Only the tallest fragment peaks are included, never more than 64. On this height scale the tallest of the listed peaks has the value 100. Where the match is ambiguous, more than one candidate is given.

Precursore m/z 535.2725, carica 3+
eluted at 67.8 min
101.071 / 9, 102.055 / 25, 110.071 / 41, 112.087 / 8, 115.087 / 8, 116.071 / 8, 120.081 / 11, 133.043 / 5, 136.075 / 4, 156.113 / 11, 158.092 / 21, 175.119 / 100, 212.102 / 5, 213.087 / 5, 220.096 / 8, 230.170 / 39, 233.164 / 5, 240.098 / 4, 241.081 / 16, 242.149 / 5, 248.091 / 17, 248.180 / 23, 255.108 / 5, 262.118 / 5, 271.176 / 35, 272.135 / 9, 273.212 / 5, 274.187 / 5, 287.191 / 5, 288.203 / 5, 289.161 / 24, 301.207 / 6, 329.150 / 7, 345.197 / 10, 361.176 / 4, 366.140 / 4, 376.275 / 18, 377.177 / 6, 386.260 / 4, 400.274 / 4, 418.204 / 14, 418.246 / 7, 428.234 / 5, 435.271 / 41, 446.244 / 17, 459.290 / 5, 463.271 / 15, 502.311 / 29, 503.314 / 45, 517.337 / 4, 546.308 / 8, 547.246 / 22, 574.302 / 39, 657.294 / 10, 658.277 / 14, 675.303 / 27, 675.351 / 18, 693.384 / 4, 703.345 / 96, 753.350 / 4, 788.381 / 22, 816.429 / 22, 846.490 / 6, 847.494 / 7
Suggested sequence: [TMT6plex]-DTQELLQEENR (prob. 99%)
Precursor mass error: -5.9 ppm
Matched intensity: 57%
Bonds covered: 10 of 10
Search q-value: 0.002
Organism: Mus musculus
Precursor neutral mass: 1602.796 Da
Cleavage: one end was not made by the enzyme
Peak assignments: Imm-Q at 101.071, Imm-E at 102.055, Imm-R-NH3 at 112.087, y1-NH3 at 158.092, y1 at 175.119, whole tag at 230.170, internal LQ at 242.149, y2-NH3 at 272.135, y2 at 289.161, y5-H2O²⁺ at 329.150, b1 at 345.197, y3 at 418.204, a2 at 418.246, b2-H2O at 428.234, b2 at 446.244, a3 at 546.308, y4 at 547.246, b3 at 574.302, y5-H2O at 657.294, y5-NH3 at 658.277, y5 at 675.303, a4 at 675.351, b4 at 703.345, y6 at 788.381, b5 at 816.429

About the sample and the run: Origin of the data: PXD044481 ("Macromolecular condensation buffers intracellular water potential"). The sample derives from Mus musculus. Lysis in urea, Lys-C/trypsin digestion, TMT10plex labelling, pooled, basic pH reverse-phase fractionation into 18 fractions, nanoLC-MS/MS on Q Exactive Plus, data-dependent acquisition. Sample details: material: primary lung fibroblasts; tmt channels: control, hypoosmotic, hyperosmotic, low temperature, high temperature (duplicates) mixed in one run. Proteolysis: trypsin. Fragmentation technique: HCD.